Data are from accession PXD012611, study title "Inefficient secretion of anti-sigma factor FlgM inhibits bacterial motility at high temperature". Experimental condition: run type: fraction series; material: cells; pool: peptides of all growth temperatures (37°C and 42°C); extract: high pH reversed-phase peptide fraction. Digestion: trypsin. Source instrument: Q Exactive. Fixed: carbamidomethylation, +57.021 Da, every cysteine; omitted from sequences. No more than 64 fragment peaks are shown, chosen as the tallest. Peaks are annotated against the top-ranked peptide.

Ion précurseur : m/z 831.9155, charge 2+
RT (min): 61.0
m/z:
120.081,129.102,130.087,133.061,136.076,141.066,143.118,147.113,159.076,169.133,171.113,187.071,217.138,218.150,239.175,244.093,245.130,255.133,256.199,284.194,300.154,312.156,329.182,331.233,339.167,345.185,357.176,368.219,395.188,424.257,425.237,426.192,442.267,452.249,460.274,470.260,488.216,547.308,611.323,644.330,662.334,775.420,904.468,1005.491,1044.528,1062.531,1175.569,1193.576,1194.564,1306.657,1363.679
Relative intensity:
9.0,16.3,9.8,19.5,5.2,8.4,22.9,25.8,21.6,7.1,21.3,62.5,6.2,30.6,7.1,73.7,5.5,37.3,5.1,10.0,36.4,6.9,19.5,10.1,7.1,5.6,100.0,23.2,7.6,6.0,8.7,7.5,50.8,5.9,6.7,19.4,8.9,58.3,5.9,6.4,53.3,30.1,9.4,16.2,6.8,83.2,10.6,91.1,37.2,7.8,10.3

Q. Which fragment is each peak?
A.
y1 +K: 147.113
y2 +A: 218.150
y3 +L: 331.233
y4 +E: 460.274
y5 +S: 547.308
y6 +N(deam): 662.334
y7 +L: 775.420
y8 +E: 904.468
y10 +GT: 1062.531
y11 +M: 1193.576
y12 +I: 1306.657
y13 +G: 1363.679
b2 +GE: 187.071
b3 +L: 300.154
b4 +G: 357.176
b5 +I: 470.260
y1-H2O: 129.102
y1-NH3: 130.087
y4-H2O: 442.267
y6-H2O: 644.330
y10-H2O: 1044.528
y11-H2O: 1175.569
b4-H2O: 339.167
b5-H2O: 452.249
a2: 159.076
a4: 329.182
LG-CO internal: 143.118
LG internal: 171.113
IM-CO internal: 217.138
IM internal: 245.130
LGI internal: 284.194

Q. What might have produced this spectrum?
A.
  GELGIMGTELN(deam)SELAK - almost certain